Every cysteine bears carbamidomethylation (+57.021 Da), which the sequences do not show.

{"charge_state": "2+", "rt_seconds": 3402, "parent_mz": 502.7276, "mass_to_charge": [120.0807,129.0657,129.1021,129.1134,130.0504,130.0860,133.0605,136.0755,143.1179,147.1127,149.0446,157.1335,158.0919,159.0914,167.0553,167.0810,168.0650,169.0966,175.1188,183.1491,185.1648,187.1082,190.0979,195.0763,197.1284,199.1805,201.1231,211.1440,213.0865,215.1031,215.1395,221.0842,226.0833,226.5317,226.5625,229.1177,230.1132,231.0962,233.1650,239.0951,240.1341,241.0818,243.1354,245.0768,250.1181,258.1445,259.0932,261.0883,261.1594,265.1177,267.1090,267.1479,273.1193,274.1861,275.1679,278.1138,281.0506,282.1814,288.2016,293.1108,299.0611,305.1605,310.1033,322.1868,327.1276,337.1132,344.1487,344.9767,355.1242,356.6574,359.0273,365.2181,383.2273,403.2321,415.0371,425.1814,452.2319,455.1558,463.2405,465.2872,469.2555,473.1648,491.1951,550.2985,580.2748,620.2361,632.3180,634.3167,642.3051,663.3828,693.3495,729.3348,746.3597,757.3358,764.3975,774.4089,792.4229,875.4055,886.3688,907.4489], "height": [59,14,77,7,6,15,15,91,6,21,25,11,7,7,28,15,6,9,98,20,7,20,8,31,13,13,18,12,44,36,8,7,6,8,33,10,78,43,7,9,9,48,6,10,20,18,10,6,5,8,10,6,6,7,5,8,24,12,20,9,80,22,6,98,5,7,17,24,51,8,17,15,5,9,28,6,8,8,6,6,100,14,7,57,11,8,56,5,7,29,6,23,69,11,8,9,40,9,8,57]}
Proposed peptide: EENYFFR 0.99
Modifications: none
Monoisotopic mass: 1003.4399 Da
Explained intensity: 37%
Cleavages seen: 6 of 6
From protein: Methionine--tRNA ligase (metG, H9UC66)
Species: Fervidobacterium pennivorans
Measured neutral mass: 1003.441 Da
Order not shown by the fragments: none
Assignments:
m/z 120.0807: Imm-F
m/z 129.1134: Imm-R
m/z 136.0755: Imm-Y
m/z 158.0919: y1-NH3
m/z 175.1188: y1
m/z 231.0962: a2
m/z 241.0818: b2-H2O
m/z 259.0932: b2
m/z 305.1605: y2-NH3
m/z 322.1868: y2
m/z 355.1242: b3-H2O
m/z 425.1814: int(NYF)
m/z 452.2319: y3-NH3
m/z 469.2555: y3
m/z 632.3180: y4
m/z 729.3348: y5-NH3
m/z 746.3597: y5
m/z 875.4055: y6

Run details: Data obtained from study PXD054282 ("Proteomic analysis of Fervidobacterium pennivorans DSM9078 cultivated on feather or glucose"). The origin of the sample is Fervidobacterium pennivorans DSM 9078. Sample conditions: strain: DSM 9078; genome: CP003260. Cleaved with trypsin. The experiment used Orbitrap Exploris 480 as its mass spectrometer.